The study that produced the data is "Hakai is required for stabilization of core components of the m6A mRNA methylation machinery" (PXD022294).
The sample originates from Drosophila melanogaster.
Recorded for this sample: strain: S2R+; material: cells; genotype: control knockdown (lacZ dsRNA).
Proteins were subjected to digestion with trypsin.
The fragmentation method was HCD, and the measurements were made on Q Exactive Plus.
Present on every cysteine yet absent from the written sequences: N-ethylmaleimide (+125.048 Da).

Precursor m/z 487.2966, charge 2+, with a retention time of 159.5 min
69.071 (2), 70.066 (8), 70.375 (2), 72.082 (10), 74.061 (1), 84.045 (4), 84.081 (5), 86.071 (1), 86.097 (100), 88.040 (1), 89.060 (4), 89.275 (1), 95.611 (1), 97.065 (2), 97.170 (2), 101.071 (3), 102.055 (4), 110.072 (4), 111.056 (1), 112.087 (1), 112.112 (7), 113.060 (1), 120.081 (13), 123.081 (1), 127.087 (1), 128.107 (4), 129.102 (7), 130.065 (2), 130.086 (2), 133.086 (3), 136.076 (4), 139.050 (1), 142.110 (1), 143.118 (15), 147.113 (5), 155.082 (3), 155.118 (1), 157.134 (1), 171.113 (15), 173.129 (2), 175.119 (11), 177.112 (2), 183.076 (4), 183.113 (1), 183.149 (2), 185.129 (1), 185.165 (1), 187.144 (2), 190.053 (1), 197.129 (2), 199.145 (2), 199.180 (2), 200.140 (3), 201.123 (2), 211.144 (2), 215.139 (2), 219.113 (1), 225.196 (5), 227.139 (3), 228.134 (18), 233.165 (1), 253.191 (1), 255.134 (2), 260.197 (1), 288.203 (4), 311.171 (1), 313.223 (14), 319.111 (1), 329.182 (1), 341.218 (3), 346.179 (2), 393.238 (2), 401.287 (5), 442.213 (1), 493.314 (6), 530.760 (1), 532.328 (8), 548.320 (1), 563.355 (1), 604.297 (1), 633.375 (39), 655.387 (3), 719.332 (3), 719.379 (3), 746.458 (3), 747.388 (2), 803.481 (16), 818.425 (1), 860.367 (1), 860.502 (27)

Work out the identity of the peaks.
175.119,y1
288.203,y2
401.287,y3
532.328,y4
633.375,y5
746.458,y6
803.481,y7
860.502,y8
171.113,b2
228.134,b3
341.218,b4
393.238,y7-H2O^2
143.118,a2
200.140,a3
313.223,a4
187.144,internal-IT-CO
197.129,internal-IT-H2O
215.139,internal-IT
329.182,internal-GGIT
346.179,internal-ITM
74.061,imm(T)
86.097,imm(L/I)
112.087,imm(R-NH3)

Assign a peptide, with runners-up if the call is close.
1. LGGITMLLR | 99%

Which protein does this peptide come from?
Protein mahjong (mahj, Q9W2F2), residues 663 to 671.

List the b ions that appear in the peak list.
b2, b3 and b4.

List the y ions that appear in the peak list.
y1, y2, y3, y4, y5, y6, y7 and y8.

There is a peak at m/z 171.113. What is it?
The peak at m/z 171.113 is assigned to b2, which represents the first 2 residues (LG), charge 1+.